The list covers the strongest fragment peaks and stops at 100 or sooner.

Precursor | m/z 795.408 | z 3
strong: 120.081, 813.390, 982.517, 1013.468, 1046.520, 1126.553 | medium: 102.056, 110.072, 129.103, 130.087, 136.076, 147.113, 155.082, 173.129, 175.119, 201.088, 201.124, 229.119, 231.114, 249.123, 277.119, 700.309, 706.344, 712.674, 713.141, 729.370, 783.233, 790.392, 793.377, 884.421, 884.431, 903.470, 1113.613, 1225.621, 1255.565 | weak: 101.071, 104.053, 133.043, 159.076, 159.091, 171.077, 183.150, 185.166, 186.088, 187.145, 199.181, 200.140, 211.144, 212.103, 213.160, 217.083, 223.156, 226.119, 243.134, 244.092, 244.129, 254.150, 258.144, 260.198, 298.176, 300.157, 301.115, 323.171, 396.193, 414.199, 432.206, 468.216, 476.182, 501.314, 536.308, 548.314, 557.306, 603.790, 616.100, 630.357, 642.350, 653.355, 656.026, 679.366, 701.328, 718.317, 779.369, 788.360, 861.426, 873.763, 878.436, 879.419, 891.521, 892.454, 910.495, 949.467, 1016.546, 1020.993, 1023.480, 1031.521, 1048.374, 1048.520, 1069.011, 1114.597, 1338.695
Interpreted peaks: {"101.071": "imm. Q", "102.056": "imm. E", "104.053": "imm. M", "110.072": "imm. H", "120.081": "imm. F", "129.103": "y1-H2O", "130.087": "y1-NH3", "147.113": "y1", "155.082": "int(PG)", "173.129": "int(LS-CO)", "183.150": "int(IP-CO)", "185.166": "int(LV-CO)", "201.088": "int(AE)", "201.124": "int(LS)", "211.144": "int(IP)", "213.160": "int(LV)", "229.119": "int(DI)", "231.114": "int(FT-H2O)", "243.134": "int(EL)", "244.092": "int(QD)", "244.129": "y2-H2O", "249.123": "int(FT)", "254.150": "int(PGV)", "298.176": "int(SPL)", "300.157": "int(DIA)", "432.206": "y4-CH4SO", "642.350": "y6-CH4SO", "700.309": "b6", "706.344": "y6", "793.377": "y7", "813.390": "b7", "884.421": "b8", "949.467": "y9", "982.517": "y10-CH4SO", "1013.468": "b9", "1046.520": "y10", "1126.553": "b10", "1225.621": "b11", "1338.695": "b12"}
Rank 1: HFTAQDIAELVIPGVSPLSM(ox)DK
P(correct): 99%
Molecular formula: C106H170N26O34S
Theoretical neutral mass: 2383.2093 Da
Bond coverage: 11 of 21
Protein: Protein kinase domain-containing protein (Tb10.70.6740, Q38CA8)
Location: 520-541
Neutral mass: 2383.202 Da

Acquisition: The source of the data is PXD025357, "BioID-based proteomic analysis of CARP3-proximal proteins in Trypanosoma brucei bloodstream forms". Sample from Trypanosoma brucei. Conditions of this sample: material: cells; time: bloodstream form. Protease used: trypsin. Source instrument: Q Exactive. Processing: isotope clusters collapsed and converted to charge 1; other peaks left as measured.